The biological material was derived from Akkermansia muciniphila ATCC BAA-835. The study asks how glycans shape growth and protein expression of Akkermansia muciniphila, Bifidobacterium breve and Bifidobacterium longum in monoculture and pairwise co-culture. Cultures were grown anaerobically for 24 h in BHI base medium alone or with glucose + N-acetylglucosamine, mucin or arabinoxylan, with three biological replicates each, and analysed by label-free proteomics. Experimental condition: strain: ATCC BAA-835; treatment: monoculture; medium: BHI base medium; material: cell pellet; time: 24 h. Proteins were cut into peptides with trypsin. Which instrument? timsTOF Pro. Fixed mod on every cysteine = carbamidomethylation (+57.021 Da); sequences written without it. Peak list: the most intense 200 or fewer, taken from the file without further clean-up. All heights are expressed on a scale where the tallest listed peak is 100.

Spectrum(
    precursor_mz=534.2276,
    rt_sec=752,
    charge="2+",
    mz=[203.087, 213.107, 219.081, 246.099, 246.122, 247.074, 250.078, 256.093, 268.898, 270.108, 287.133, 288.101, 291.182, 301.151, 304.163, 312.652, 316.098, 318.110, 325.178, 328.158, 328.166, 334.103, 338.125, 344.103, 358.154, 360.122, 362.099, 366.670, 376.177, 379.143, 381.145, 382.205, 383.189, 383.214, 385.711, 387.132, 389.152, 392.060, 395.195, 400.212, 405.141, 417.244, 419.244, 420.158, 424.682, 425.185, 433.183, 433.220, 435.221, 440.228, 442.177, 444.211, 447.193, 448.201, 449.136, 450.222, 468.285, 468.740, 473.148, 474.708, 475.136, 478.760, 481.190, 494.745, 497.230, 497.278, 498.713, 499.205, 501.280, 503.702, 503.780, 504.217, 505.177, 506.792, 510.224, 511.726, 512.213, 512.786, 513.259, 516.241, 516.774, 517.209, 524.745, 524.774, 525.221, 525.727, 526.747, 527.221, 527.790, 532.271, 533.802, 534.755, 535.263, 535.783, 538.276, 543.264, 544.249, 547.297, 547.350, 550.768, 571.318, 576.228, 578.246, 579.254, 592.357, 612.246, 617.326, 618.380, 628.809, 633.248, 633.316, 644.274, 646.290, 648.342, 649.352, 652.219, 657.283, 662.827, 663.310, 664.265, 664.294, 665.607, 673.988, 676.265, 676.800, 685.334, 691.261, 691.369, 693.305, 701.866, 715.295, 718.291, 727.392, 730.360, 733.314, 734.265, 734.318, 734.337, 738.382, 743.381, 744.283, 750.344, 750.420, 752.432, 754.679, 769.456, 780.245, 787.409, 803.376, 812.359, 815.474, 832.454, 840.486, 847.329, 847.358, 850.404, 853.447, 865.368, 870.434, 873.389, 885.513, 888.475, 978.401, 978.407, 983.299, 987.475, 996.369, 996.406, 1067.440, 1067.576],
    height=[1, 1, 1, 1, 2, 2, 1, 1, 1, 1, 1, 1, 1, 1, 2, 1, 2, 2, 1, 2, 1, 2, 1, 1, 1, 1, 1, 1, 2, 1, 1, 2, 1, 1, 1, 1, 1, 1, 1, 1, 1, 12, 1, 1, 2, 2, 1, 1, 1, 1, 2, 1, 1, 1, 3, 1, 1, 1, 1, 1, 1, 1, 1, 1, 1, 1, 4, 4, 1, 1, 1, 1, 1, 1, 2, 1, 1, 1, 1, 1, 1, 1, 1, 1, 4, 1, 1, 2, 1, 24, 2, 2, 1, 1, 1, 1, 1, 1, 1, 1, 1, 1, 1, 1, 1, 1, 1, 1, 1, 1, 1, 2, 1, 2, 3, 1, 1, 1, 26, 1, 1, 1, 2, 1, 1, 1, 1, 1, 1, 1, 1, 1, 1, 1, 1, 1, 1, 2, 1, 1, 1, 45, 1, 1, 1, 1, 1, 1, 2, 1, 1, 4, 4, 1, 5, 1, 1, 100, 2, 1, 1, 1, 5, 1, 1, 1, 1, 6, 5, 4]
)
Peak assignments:
- y2, 304.163
- y3, 417.244
- y4, 532.271
- y5, 663.310
- y6, 750.344
- y7, 865.368
- y7^2, 433.183
- y8, 996.406
- y8^2, 498.713
- b2, 203.087
- b3, 318.110
- b4, 405.141
- y2-NH3, 287.133
- y3-NH3, 400.212
- y5-NH3, 646.290
- y6-NH3, 733.314
- y6-H2O^2, 366.670
- y7-H2O, 847.358
- y8-H2O, 978.401
- b4-H2O, 387.132
- precursor-H2O^2, 525.221
- precursor, 1067.440
- SM internal, 219.081
- MD internal, 247.074
- MDS internal, 334.103
- precursor-H2O^2 iso1, 525.727
- y6-NH3 iso1, 734.318
Rank 1: AMDSMDLER - 99%
Modifications: none; Formula: C41H70N12O17S2; Calculated mass: 1066.4423 Da; Share of listed intensity explained: 61%; Backbone bonds with an ion: 7 of 8; Species: Akkermansia muciniphila